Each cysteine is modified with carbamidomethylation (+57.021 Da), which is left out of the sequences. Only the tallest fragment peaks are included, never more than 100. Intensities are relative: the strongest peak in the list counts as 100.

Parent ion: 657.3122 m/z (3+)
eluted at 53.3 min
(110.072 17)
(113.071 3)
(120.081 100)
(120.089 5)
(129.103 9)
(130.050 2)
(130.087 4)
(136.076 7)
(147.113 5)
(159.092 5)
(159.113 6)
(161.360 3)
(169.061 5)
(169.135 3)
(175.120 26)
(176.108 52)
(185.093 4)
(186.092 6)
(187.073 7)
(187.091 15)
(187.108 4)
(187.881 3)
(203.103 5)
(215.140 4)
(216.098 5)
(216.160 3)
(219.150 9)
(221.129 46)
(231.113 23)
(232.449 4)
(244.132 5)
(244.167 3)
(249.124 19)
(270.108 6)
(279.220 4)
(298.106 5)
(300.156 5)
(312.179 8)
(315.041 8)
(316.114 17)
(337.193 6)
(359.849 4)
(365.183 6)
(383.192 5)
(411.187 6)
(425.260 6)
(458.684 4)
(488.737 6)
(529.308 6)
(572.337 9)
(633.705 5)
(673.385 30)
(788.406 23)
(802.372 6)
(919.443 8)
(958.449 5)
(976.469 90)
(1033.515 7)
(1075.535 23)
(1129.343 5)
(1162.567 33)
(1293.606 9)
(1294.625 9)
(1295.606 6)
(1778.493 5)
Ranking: {"FTEGELMSVGMDTFIHR": 0.99}
Molecular formula: C86H132N22O27S2
From protein: Serine/threonine-protein kinase STK11 (STK11, Q15831)
Protein positions: 12-28
Organism: Homo sapiens
Measured neutral mass: 1968.915 Da
Residues whose order the peaks leave open: F1-T2, E3-L6
Peak assignments:
175.12 → y1
312.18 → y2
425.26 → y3
572.34 → y4
673.39 → y5
337.19 → y5++
788.41 → y6
919.44 → y7
976.47 → y8
488.74 → y8++
1075.54 → y9
1162.57 → y10
1293.61 → y11
249.12 → b2
958.45 → y8-H2O
231.11 → b2-H2O
221.13 → a2
159.11 → int(SV-CO)
169.06 → int(EG-H2O)
187.07 → int(EG)
187.11 → int(SV)
298.11 → int(EGE-H2O)
300.16 → int(GEL)
316.11 → int(EGE)
110.07 → imm. H
120.08 → imm. F

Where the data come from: Sample: Homo sapiens. Fragmentation | HCD.